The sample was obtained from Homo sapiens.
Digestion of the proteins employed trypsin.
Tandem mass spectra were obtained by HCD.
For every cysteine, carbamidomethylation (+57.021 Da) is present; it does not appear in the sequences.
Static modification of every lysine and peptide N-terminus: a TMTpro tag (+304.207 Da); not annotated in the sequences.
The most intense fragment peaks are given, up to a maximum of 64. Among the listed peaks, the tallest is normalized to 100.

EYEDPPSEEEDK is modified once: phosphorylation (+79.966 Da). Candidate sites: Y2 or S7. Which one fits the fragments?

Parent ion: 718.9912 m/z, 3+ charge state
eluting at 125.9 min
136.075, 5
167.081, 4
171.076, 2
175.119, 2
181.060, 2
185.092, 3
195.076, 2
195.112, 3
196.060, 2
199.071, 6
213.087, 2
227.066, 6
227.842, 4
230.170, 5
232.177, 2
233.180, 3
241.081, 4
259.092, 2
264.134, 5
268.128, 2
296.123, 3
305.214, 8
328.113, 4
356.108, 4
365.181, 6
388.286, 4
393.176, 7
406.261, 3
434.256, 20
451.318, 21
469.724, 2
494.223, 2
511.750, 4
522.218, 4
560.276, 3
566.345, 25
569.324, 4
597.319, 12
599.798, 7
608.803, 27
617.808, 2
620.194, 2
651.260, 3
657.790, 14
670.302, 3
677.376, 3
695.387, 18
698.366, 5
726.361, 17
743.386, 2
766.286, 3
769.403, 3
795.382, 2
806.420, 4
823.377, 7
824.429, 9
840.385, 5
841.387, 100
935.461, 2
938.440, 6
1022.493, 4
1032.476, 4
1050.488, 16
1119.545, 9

The modification is placed on S7, which gives EYEDPPS(ph)EEEDK. Ion(s) y8²⁺ at 657.790, b3 at 726.361 and b4 at 841.387: match for S7, no match for Y2.

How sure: 0.99
Fragment annotation: b4 841.387 | y8-H3PO4²⁺ 608.803 | y2 566.345 | y1 451.318 | b1 434.256 | y3 695.387 | b3 726.361 | y8²⁺ 657.790 | b2 597.319 | y4 824.429 | y7-H3PO4 1119.545 | cleaved tag 305.214 | b4-H2O 823.377 | b5 938.440 | immonium Y 136.075 | a3 698.366 | y6-H3PO4 1022.493 | y4-H2O 806.420 | a2 569.324 | y6-H3PO4²⁺ 511.750 | internal EE-H2O 241.081 | a1 406.261 | y3-H2O 677.376 | y7-H3PO4²⁺ 560.276 | internal PP 195.112 | internal DP-CO 185.092 | y5-H2O 935.461 | internal PPS(ph)EE 620.194 | internal EE 259.092 | internal DP 213.087